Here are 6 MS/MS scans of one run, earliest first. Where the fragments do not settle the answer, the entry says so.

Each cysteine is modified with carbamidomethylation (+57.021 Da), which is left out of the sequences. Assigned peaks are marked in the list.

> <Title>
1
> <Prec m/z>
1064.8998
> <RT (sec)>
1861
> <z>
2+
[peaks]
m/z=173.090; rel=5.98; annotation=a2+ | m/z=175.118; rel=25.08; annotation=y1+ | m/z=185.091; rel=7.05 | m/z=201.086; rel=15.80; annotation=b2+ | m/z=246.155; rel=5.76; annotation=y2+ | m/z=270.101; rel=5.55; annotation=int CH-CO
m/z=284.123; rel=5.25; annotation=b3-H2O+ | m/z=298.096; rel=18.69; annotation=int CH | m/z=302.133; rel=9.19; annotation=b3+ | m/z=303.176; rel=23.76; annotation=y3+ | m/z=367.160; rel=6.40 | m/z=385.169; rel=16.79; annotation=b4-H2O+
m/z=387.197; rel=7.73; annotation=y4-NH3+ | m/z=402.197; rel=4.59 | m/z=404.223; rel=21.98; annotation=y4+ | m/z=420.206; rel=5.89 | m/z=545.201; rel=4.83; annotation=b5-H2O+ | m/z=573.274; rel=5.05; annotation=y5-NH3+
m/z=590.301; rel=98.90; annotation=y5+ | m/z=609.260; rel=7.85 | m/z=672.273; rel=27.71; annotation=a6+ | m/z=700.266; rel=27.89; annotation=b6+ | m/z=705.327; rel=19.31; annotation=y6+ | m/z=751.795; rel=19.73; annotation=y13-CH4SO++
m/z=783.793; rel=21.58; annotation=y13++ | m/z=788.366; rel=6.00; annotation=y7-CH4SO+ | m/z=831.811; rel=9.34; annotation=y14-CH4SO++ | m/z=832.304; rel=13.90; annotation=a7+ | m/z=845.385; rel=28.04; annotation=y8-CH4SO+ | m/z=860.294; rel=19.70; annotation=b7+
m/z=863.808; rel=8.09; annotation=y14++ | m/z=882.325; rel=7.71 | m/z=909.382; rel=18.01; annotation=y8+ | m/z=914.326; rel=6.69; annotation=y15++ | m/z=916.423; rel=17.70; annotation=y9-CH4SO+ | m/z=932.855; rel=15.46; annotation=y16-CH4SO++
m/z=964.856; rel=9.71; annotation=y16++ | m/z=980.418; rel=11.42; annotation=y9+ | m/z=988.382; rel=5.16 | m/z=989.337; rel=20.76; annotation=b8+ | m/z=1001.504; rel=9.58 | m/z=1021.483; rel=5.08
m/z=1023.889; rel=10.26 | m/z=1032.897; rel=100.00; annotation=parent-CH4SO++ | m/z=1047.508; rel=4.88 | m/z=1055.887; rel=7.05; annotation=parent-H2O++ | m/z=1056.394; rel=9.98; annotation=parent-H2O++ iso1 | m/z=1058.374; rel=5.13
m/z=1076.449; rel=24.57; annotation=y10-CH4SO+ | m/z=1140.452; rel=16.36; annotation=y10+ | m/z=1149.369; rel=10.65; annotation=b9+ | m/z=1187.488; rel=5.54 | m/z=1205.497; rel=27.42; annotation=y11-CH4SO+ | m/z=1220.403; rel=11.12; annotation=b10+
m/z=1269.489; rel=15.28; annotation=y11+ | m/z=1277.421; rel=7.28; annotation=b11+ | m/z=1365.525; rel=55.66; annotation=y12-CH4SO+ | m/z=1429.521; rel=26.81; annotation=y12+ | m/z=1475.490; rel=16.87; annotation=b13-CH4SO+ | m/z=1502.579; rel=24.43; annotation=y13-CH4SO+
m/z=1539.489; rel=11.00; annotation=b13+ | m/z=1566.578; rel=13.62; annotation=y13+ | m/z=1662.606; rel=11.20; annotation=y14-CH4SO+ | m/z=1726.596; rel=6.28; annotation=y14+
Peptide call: AETTCHCQ[+0.9840]CAGM[+15.9949]DWTGAR, confident, 99%
Modified residues: deamidation on Q8 and oxidation on M12
Elemental formula: C82H125N27O32S4
Cleavages seen: 16 of 17
Taxon: Homo sapiens
Measured neutral mass: 2127.785 Da
Stretches of unproven order: A1-E2

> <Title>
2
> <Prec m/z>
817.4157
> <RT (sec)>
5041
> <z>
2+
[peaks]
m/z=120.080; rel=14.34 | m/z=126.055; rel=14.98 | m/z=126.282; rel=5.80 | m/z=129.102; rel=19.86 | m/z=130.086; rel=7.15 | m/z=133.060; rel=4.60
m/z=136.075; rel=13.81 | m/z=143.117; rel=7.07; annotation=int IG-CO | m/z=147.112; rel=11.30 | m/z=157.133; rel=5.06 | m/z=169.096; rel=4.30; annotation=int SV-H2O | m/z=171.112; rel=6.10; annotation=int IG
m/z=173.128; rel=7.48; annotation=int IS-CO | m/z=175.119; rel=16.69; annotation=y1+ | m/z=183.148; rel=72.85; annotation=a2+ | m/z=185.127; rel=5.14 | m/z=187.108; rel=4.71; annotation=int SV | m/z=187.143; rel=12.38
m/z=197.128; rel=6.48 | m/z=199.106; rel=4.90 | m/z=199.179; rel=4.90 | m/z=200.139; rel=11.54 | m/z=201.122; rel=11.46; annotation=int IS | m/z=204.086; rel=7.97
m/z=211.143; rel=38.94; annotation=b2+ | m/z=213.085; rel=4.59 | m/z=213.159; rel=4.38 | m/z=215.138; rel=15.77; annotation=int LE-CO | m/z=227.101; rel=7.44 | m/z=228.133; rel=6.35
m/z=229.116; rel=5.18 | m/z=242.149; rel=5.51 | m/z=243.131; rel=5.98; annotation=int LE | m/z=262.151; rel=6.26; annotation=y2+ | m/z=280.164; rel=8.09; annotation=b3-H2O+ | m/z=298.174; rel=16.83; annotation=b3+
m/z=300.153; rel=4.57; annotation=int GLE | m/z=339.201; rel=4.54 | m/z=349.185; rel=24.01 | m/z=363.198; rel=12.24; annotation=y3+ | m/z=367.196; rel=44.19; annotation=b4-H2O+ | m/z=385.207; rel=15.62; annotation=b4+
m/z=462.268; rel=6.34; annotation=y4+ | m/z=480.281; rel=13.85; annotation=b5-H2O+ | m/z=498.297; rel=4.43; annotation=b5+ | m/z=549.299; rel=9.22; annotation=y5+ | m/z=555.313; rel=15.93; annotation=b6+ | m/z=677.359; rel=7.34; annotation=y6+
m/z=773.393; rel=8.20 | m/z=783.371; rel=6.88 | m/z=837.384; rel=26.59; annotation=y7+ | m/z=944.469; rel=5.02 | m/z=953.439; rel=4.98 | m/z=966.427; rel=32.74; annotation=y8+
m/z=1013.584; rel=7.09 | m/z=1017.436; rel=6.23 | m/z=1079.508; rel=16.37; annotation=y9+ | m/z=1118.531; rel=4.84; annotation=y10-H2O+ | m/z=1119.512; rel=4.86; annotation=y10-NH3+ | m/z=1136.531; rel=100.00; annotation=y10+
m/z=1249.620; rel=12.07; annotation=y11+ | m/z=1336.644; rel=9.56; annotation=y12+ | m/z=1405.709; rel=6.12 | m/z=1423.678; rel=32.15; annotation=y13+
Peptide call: [+26.0157]-AISSIGLECQSVTSR, probable, 85%
Modified residues: an acetaldehyde adduct on the N-terminus
Cleavages seen: 13 of 14
Taxon: Homo sapiens
Measured neutral mass: 1632.817 Da
Stretches of unproven order: A1-I2

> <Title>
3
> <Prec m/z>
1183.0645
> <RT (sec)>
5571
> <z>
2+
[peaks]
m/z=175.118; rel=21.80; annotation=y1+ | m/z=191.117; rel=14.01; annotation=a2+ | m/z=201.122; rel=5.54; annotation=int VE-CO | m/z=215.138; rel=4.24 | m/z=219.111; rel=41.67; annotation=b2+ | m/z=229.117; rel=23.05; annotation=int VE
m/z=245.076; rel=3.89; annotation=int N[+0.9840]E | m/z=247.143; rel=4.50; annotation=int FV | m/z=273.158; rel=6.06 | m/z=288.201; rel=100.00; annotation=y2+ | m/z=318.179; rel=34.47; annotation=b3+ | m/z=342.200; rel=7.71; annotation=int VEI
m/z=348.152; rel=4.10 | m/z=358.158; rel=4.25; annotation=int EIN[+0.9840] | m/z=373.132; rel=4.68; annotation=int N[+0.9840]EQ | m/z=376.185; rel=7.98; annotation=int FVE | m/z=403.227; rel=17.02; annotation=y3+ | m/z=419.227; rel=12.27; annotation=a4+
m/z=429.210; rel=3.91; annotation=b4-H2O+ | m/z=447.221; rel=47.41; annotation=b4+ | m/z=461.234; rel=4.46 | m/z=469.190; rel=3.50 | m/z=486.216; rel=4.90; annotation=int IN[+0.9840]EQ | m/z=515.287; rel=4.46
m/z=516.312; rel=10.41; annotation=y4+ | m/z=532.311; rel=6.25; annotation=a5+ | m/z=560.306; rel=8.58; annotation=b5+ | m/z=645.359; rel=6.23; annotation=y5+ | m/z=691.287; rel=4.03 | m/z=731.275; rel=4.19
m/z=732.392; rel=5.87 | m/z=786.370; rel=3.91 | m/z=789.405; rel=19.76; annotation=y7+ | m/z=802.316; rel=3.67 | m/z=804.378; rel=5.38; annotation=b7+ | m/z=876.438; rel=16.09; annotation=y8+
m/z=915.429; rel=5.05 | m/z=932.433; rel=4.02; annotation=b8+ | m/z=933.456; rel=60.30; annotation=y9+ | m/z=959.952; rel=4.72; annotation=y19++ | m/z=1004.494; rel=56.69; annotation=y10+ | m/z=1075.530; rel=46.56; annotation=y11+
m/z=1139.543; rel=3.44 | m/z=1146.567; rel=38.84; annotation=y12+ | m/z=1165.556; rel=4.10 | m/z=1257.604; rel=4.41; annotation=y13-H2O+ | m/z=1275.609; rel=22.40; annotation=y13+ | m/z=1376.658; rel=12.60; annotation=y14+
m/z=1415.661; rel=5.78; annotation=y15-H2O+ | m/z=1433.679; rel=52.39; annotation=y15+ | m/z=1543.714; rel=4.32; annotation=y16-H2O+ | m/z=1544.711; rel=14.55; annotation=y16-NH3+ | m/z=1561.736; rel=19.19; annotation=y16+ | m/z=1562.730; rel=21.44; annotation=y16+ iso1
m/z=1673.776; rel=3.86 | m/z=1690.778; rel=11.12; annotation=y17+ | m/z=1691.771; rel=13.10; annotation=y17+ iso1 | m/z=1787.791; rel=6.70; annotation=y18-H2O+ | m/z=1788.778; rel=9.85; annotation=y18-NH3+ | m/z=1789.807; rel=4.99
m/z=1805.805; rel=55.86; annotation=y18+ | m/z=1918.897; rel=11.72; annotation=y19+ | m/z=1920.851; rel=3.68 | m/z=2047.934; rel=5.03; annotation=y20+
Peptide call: AFVEIN[+0.9840]EQGTEAAAGSGSEIDIR, probable, 95%
Modified residues: deamidation on N6
Elemental formula: C99H157N27O40
Cleavages seen: 20 of 22
Taxon: Homo sapiens
Measured neutral mass: 2364.114 Da
Stretches of unproven order: A1-F2, G17-S18

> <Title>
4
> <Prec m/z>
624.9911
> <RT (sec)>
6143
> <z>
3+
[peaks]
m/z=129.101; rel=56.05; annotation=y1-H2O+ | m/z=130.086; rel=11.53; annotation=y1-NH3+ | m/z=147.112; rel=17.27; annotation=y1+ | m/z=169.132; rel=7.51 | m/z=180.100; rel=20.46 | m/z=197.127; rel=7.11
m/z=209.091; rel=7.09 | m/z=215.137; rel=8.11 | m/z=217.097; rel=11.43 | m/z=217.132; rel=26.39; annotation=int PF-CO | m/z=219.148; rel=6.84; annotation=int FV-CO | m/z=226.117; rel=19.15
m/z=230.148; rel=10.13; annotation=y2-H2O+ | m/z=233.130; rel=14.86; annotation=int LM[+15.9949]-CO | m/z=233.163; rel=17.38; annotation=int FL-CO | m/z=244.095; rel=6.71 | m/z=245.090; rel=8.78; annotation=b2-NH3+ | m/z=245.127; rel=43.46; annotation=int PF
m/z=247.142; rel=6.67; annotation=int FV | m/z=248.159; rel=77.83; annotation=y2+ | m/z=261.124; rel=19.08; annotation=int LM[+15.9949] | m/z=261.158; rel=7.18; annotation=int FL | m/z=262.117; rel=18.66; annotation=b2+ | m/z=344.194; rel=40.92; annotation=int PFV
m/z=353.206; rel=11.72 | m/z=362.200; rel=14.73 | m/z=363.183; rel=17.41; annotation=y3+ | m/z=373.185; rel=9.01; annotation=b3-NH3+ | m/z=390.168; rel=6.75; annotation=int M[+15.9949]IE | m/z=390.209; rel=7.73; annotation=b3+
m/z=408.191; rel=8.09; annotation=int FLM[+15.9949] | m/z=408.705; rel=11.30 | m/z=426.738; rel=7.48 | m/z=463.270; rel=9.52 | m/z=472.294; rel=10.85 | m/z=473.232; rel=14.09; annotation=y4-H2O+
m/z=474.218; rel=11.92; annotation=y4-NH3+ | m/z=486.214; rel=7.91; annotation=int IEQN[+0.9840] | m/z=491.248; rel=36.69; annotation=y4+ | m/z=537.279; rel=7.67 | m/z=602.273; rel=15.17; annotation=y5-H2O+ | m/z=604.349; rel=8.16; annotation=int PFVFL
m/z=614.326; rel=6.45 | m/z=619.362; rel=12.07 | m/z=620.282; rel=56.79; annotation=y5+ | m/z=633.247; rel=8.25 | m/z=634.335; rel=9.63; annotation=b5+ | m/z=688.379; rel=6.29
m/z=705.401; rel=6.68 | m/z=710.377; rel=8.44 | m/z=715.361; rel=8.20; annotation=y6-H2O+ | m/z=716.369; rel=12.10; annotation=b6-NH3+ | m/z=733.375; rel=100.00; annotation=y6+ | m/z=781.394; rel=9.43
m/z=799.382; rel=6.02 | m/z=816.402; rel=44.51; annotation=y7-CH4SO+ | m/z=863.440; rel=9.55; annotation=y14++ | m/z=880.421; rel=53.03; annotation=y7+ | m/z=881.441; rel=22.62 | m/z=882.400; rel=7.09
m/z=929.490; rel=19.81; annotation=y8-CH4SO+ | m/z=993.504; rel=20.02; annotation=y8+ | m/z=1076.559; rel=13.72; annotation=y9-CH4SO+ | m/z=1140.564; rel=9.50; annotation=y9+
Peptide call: FNKPFVFLM[+15.9949]IEQN[+0.9840]TK, likely, 80% / FNKPFVFLM[+15.9949]IEQ[+0.9840]NTK, unlikely, 20%
The doubt is over which residue is modified.
Taxon: Homo sapiens
Measured neutral mass: 1871.951 Da

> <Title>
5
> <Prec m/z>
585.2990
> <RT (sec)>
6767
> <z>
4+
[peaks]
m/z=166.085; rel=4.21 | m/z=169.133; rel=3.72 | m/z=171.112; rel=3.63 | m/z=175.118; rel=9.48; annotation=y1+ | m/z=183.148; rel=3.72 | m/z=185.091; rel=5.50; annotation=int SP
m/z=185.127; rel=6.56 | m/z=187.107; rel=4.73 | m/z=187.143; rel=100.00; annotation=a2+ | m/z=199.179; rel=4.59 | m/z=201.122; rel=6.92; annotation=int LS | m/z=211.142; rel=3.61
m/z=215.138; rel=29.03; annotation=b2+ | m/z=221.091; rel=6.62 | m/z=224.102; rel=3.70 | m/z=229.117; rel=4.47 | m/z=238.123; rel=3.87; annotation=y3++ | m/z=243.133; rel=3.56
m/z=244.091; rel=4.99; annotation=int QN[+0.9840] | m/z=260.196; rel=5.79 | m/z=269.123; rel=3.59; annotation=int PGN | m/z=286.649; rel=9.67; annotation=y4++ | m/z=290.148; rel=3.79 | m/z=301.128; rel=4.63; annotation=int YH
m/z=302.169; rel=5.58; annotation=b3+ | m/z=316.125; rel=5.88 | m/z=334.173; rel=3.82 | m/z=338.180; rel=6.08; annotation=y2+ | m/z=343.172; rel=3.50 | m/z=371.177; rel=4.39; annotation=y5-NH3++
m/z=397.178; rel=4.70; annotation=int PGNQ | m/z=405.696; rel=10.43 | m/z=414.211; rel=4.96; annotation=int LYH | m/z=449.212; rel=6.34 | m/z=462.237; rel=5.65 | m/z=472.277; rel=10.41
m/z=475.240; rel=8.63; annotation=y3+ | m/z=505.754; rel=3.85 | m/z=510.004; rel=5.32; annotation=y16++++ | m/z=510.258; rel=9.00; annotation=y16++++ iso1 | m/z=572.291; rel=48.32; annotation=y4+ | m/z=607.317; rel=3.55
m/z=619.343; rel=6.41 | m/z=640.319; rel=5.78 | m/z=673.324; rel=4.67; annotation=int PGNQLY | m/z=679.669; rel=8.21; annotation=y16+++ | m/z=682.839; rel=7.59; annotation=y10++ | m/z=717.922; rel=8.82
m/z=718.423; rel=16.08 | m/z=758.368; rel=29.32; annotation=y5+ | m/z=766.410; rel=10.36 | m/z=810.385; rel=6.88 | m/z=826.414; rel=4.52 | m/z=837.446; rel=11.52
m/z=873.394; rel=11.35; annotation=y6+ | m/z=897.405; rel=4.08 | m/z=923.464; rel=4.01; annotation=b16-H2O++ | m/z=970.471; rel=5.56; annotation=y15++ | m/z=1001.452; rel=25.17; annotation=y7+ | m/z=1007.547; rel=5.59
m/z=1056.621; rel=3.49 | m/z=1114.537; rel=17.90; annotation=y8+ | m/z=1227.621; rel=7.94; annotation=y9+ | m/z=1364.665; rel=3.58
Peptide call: TLSPGNQLYHLIQN[+0.9840]WPHYR, probable, 95%
Modified residues: deamidation on N14
Elemental formula: C108H156N30O29
Cleavages seen: 13 of 18
Taxon: Homo sapiens
Measured neutral mass: 2337.167 Da
Stretches of unproven order: T1-L2, G5-Y9

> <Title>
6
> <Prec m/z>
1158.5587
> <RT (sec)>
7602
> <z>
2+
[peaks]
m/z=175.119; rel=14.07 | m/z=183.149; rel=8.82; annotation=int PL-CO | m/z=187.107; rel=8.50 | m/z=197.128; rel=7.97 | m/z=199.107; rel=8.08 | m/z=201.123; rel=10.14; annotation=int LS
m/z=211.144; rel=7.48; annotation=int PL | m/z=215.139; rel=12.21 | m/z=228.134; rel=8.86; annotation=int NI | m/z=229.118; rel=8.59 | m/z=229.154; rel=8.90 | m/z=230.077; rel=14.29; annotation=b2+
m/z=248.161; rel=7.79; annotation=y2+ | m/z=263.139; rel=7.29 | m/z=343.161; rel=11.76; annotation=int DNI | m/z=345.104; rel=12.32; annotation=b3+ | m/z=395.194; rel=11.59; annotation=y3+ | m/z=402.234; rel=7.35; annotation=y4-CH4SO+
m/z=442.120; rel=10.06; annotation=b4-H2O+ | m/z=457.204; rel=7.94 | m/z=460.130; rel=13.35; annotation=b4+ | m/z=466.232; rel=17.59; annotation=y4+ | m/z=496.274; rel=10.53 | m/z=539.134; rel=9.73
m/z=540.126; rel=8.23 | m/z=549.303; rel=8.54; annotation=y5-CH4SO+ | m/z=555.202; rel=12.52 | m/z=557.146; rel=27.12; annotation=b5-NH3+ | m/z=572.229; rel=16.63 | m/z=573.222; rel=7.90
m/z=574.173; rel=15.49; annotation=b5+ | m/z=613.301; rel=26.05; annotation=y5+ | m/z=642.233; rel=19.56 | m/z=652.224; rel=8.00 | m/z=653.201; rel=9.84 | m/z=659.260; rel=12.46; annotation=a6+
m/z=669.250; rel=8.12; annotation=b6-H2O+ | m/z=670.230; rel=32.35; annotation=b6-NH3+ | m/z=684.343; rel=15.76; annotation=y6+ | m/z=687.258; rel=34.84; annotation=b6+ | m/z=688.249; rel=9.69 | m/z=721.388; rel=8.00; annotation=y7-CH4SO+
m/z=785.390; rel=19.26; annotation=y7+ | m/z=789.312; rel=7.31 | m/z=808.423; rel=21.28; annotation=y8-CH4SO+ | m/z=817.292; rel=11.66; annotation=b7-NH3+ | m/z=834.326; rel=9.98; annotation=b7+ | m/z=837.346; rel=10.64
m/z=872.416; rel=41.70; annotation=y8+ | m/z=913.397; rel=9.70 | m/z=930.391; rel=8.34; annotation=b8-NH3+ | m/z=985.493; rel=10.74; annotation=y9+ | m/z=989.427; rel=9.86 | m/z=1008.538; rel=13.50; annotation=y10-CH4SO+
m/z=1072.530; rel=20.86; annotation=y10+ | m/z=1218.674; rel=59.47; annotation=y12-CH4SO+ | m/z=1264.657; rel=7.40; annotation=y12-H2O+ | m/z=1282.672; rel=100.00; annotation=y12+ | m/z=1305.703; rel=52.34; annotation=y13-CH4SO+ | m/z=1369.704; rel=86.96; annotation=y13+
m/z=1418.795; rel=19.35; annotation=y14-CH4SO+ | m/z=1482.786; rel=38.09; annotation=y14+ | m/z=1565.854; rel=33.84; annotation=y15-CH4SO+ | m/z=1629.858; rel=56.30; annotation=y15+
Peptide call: NN[+0.9840]N[+0.9840]DNIFLSPLSISTAFAM[+15.9949]TK, likely, 75% / N[+0.9840]NN[+0.9840]DNIFLSPLSISTAFAM[+15.9949]TK, unlikely, 20%
The doubt is over which residue is modified.
Taxon: Bos taurus
Measured neutral mass: 2315.103 Da

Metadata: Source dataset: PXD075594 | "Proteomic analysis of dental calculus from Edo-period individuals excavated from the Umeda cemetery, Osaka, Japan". Species: Homo sapiens. Sample details: material: dental calculus (archaeological). Proteolysis: trypsin. Fragmentation was carried out by HCD, with Q Exactive Plus as the instrument.